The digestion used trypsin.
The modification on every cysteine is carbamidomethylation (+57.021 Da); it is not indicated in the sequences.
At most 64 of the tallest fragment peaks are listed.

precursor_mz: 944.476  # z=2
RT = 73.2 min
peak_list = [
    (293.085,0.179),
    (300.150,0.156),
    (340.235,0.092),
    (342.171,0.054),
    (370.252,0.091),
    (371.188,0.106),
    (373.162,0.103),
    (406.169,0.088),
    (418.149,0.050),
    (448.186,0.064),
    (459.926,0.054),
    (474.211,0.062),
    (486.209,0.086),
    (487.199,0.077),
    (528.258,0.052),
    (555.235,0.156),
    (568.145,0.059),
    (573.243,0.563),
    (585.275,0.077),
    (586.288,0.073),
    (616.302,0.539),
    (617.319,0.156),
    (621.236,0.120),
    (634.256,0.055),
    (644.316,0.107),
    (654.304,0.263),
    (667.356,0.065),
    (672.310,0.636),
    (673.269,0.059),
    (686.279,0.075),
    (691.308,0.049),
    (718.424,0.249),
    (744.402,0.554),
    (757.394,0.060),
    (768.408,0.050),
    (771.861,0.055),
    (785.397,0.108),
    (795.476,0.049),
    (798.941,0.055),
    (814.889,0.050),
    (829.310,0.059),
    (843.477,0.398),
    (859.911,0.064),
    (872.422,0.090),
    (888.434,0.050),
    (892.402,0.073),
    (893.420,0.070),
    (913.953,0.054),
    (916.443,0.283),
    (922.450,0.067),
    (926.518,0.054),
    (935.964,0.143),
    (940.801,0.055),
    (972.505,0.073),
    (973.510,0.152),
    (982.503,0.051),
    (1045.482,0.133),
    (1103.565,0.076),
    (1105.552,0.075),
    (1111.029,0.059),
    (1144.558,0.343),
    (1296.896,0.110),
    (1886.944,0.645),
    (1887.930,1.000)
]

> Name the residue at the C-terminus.
That is cysteine (C).

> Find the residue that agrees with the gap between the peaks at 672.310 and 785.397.
A gap of 113.087 fits leucine or isoleucine (L/I), residue mass 113.084.

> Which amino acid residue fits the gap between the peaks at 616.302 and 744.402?
The gap comes to 128.100. The residue that fits is lysine (K), residue mass 128.095.

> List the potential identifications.
VAEASDVLMEVKPLINC
Posterior probability: 99%
Runners-up: none in contention

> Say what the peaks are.
y2 +NC	293.085
y3 +I	406.169
y5 +PL	616.302
y6 +K	744.402
y7 +V	843.477
y8 +E	972.505
y9 +M	1103.565
b3 +VAE	300.150
b4 +A	371.188
b6 +SD	573.243
b7 +V	672.310
b8 +L	785.397
b9 +M	916.443
b10 +E	1045.482
b11 +V	1144.558
b6-H2O	555.235
b7-H2O	654.304
a7	644.316
a9	888.434
prec-NH3++	935.964
prec	1887.930

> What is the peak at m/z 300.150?
Identity of m/z 300.150: b3 - the first 3 residues (VAE), charge 1+.